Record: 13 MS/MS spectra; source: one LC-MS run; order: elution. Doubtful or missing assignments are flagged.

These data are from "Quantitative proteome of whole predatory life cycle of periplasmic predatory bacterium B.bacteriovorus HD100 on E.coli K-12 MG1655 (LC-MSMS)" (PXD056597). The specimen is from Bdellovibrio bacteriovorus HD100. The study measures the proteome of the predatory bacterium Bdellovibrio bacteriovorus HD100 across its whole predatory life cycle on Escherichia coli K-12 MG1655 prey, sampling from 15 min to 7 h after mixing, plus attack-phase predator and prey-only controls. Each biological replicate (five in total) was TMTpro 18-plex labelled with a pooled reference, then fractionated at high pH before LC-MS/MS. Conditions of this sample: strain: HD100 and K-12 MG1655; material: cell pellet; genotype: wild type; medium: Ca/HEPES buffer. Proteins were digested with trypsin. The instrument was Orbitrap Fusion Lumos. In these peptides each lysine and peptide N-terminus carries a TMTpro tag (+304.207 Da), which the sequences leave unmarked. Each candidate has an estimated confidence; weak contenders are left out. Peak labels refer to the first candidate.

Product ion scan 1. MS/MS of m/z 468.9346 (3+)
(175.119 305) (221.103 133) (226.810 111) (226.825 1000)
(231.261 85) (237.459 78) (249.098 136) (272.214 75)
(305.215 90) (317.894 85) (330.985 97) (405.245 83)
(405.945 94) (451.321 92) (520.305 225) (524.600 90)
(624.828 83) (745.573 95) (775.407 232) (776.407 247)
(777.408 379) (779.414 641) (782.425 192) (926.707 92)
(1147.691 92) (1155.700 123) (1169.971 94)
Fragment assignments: none
Putative peptide: unknown

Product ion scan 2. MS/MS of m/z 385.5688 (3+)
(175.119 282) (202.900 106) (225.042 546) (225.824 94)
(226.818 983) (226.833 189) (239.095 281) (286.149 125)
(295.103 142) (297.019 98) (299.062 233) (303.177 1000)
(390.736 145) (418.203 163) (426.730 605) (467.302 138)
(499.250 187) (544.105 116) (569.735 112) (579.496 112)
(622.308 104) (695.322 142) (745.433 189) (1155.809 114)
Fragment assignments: none
Putative peptide: no peptide assigned

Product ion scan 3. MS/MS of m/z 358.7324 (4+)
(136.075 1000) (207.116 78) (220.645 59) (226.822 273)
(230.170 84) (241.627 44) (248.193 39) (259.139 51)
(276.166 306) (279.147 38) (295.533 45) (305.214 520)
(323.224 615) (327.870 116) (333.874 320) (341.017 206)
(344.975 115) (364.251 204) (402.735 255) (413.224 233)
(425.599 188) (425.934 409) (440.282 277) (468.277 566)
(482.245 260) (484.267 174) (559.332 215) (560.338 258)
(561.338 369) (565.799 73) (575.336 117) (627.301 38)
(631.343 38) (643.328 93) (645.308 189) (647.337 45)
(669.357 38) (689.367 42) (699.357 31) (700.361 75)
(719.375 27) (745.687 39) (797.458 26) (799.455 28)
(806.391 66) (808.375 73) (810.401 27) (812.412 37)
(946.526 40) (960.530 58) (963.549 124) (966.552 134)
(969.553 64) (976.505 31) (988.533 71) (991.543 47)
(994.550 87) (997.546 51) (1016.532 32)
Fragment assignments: none
Putative peptide: unassigned

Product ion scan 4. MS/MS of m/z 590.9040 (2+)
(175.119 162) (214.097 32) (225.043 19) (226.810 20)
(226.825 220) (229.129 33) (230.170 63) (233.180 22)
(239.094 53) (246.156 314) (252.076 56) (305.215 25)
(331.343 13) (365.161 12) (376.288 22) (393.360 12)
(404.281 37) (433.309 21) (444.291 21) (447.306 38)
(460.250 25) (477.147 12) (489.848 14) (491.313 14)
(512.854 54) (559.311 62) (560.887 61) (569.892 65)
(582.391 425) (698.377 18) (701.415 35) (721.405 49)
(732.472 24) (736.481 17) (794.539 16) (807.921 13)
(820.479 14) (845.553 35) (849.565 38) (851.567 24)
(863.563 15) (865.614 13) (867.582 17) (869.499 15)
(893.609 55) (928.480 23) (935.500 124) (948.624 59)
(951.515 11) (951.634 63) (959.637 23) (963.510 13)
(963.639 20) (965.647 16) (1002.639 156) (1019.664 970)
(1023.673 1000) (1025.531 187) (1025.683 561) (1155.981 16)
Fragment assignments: none
Putative peptide: unidentified

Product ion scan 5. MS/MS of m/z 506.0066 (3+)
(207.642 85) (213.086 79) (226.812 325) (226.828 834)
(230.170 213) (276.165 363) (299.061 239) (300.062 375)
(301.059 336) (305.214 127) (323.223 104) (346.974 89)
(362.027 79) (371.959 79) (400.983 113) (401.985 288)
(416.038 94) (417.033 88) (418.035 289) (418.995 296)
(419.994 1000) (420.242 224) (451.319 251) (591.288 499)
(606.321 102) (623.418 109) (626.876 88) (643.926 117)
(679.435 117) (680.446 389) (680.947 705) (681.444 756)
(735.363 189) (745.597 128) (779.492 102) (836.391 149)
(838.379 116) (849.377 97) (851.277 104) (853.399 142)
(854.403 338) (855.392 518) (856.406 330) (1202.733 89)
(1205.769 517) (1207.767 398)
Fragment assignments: none
Putative peptide: unassigned

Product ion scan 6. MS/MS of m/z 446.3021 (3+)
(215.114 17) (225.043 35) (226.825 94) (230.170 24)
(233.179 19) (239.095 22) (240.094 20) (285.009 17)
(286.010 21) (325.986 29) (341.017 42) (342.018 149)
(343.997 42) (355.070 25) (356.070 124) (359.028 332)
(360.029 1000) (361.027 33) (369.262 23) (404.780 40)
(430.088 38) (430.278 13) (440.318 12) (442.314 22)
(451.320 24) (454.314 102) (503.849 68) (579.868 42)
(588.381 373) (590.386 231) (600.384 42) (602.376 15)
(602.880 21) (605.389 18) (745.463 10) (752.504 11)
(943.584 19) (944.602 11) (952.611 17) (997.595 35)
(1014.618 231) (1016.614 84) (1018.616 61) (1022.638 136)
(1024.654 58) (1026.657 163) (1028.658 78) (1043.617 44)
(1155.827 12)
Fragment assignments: y4 430.278, y6 600.384, b1 2+ 369.262, b2 2+ 404.780, b3 2+ 454.314, b4 2+ 503.849, y2-NH3 215.114
Putative peptide: KAVVVGR
Match confidence: 0.50

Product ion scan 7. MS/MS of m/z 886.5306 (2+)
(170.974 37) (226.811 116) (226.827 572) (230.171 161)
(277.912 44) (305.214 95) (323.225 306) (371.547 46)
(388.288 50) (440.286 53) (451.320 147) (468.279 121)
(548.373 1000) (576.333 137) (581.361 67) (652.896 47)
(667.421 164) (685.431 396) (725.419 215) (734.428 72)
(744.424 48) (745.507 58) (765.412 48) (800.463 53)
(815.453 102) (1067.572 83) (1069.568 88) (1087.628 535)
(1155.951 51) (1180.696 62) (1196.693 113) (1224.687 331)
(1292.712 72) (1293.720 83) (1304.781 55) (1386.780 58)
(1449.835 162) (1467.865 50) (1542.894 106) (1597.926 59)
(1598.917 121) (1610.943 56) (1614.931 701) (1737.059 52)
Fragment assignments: none
Putative peptide: not identified

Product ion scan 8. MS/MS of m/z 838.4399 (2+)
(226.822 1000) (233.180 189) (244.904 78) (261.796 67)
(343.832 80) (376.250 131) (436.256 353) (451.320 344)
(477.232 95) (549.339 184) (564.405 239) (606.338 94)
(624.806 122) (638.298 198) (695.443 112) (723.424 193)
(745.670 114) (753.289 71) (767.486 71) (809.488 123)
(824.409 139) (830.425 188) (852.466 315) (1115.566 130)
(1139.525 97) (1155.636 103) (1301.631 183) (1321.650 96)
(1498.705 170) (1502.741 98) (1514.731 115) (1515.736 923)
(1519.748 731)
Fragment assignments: none
Putative peptide: no reliable match

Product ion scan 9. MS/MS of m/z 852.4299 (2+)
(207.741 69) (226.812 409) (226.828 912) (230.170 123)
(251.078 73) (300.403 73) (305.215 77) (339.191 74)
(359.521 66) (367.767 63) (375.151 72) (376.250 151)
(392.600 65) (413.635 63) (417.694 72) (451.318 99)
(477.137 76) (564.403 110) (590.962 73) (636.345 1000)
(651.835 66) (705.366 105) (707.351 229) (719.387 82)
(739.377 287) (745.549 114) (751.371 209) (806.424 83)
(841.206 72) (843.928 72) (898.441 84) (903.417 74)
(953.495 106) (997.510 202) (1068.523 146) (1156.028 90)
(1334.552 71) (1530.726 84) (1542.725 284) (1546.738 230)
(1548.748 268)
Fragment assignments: none
Putative peptide: unknown

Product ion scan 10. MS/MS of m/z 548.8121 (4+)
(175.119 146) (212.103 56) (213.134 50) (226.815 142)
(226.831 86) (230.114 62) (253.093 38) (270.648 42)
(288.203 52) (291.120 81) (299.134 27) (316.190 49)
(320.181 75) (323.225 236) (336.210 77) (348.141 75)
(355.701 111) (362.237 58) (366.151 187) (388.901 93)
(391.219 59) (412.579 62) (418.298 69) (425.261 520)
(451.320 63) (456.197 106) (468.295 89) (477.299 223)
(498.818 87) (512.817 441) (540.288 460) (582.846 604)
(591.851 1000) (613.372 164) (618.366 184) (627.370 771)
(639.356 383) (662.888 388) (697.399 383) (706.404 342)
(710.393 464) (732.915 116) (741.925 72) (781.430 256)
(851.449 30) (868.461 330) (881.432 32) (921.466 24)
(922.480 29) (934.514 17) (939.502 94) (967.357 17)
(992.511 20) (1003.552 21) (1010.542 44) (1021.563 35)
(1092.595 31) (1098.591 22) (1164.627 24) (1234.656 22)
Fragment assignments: none
Putative peptide: not identified

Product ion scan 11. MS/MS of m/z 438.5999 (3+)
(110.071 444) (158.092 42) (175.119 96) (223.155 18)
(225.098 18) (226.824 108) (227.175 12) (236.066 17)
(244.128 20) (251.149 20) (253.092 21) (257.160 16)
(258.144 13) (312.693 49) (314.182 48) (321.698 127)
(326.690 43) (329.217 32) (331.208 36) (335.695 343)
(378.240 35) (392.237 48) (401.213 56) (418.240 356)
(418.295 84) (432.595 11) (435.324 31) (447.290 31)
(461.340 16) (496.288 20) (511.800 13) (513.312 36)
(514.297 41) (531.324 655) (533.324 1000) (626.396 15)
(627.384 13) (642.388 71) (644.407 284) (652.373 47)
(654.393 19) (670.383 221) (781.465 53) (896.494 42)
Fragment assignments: y1 175.119, y3 331.208, y4 418.240, y5 531.324, y6 644.407, y7 781.465, y8 896.494, b1 418.295, b2 533.324, b3 670.383, b3 2+ 335.695, b4 2+ 392.237, y1-NH3 158.092, y2-NH3 257.160, y3-NH3 314.182, y4-NH3 401.213, y5-H2O 513.312, y5-NH3 514.297, y6-H2O 626.396, y6-NH3 627.384, b3-H2O 652.373, b3-H2O 2+ 326.690, b7-H2O 2+ 511.800, a3 642.388, p-H2O 3+ 432.595, HL-CO internal 223.155, DH-CO internal 225.098, LL internal 227.175, SGV internal 244.128, HL internal 251.149, DH internal 253.092, LSG internal 258.144, immonium H 110.071
Putative peptide: LDHLLSGVR
Match confidence: 0.99
Molecular formula: C52[13C]7H101N15[15N]2O16; Precursor error: -0.7 ppm; Cleavages seen: 7 of 8

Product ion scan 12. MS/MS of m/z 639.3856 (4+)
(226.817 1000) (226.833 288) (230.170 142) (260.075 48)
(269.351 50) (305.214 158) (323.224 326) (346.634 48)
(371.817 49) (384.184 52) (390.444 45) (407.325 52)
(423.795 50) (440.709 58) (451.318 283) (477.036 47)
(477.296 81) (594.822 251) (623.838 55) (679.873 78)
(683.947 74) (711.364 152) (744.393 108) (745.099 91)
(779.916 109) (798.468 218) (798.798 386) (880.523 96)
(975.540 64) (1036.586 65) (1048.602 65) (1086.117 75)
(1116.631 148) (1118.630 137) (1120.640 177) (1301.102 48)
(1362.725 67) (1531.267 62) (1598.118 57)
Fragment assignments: none
Putative peptide: no reliable match

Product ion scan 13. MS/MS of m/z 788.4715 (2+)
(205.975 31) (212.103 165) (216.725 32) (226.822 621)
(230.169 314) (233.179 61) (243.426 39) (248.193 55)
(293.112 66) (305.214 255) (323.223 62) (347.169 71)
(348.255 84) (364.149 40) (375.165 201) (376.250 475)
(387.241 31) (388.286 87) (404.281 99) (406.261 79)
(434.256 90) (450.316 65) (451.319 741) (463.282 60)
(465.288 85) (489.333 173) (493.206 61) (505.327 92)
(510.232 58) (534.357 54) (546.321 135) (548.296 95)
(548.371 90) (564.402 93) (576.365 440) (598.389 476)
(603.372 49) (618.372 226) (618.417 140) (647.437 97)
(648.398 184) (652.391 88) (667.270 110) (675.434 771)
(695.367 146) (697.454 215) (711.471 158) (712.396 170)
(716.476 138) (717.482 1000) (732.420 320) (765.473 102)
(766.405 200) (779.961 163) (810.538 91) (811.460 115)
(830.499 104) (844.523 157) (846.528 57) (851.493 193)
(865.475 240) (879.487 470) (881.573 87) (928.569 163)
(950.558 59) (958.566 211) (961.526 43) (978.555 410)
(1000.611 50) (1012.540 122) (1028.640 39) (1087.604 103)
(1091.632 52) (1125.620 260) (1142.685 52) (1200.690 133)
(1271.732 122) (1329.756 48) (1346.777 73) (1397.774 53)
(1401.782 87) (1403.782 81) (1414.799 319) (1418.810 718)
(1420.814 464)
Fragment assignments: y1 451.319, y2 598.389, y3 697.454, y4 844.523, y5 958.566, y6 1087.604, y7 1200.690, b1 376.250, b2 489.333, b3 618.372, b4 732.420, b5 879.487, b6 978.555, b7 1125.620, b6-NH3 961.526, a1 348.255, a5 851.493, a6 950.558, p-NH3 2+ 779.961, tag ion 305.214
Putative peptide: ALENFVFK
Match confidence: 0.95
Molecular formula: C63[13C]14H120N12[15N]4O18; Precursor error: -2.1 ppm; Cleavages seen: 7 of 7
Further peaks fit a co-eluting peptide: VTLVPNYYEAVVNM[Oxidation]K/3 at m/z 788.77, with b2 505.327, b3 618.417, y3 712.396, b4 717.482, y4 811.460, b6 928.569, b7 1091.632